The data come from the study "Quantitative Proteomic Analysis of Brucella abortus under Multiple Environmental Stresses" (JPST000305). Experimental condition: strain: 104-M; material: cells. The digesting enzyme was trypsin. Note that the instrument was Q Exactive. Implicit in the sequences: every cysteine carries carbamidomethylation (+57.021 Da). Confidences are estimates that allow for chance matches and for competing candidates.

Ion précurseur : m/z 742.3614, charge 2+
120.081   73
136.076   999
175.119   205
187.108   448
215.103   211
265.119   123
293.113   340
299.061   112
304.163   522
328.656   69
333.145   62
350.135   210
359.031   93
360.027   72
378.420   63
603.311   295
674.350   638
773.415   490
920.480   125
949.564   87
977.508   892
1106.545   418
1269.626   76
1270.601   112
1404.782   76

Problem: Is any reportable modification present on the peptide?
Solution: No, none.

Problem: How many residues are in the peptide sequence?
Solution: It contains 13 residues.

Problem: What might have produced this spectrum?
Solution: DVYEGFVAAIDER (prob. 99%)

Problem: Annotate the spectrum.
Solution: y1 = 175.119 | y2 = 304.163 | y5 = 603.311 | y6 = 674.350 | y7 = 773.415 | y8 = 920.480 | y9 = 977.508 | y10 = 1106.545 | y11 = 1269.626 | b2 = 215.103 | a2 = 187.108 | int YE-CO = 265.119 | int YE = 293.113 | int YEG = 350.135 | imm F = 120.081 | imm Y = 136.076